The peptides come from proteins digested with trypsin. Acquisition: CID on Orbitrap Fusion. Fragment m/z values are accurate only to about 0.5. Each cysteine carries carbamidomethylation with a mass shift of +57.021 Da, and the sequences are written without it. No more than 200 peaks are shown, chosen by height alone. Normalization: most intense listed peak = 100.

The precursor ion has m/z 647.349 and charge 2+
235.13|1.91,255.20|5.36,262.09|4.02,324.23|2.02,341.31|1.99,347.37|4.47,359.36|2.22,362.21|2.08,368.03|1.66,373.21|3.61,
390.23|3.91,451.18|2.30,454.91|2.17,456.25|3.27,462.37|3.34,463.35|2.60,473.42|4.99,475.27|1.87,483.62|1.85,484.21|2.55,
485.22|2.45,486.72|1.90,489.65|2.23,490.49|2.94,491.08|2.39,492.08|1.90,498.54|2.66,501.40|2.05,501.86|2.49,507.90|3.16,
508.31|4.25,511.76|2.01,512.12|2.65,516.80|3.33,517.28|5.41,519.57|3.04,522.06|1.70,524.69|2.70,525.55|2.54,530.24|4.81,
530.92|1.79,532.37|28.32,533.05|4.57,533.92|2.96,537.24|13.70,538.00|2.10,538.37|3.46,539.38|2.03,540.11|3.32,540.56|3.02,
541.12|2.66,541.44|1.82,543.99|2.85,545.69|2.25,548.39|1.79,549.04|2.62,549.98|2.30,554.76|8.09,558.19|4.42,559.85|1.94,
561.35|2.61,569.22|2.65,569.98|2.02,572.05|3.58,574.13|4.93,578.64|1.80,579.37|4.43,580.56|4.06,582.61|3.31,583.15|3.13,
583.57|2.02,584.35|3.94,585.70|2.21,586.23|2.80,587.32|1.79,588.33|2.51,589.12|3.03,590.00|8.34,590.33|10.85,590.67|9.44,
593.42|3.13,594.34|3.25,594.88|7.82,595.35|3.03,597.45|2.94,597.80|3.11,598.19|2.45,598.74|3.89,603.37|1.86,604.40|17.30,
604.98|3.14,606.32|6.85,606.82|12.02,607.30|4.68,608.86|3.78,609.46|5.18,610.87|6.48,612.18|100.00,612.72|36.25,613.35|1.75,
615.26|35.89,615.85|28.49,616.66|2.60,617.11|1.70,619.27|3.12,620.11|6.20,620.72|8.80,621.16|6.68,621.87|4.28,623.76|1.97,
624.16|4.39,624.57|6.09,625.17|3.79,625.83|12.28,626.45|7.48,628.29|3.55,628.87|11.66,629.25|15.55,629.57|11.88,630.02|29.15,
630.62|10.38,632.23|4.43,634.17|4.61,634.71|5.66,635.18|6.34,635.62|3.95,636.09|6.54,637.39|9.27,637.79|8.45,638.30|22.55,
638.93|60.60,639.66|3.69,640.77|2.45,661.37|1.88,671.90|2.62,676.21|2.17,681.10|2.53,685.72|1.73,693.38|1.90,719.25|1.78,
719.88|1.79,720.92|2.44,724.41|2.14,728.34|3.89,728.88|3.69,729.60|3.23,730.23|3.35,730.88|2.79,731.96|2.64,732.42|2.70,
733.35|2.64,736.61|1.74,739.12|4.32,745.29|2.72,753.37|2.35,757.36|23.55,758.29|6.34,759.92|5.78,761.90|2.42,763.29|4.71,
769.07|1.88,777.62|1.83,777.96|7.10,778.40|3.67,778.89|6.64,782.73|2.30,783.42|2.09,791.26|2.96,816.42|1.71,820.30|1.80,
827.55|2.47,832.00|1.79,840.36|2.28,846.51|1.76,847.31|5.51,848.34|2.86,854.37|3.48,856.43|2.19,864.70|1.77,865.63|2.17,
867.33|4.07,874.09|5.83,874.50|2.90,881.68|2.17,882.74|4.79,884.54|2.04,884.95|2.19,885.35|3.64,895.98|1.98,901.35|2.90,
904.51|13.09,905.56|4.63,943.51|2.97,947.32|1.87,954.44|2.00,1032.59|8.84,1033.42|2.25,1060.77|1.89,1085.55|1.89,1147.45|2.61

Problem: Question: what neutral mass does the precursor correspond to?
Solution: Taking the proton mass 1.00728 off the m/z and then multiplying by 2 gives 1292.683 Da.

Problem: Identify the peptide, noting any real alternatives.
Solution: NM[Oxidation]KFPVVDLSK (very high)

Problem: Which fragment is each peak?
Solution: 262.09 [b2]; 362.21 [a3]; 373.21 [b3-NH3]; 390.23 [b3]; 537.24 [b4]; 561.35 [y5]; 590.33 [y10^2]; 638.30 [precursor-H2O^2]; 757.36 [y7]; 758.29 [y7 isotope]; 904.51 [y8]; 905.56 [y8 isotope]; 1032.59 [y9]; 1033.42 [y9 isotope]

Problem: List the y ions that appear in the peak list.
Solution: y5, y7, y8, y9 and y10.

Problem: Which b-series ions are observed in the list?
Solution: b2, b3 and b4.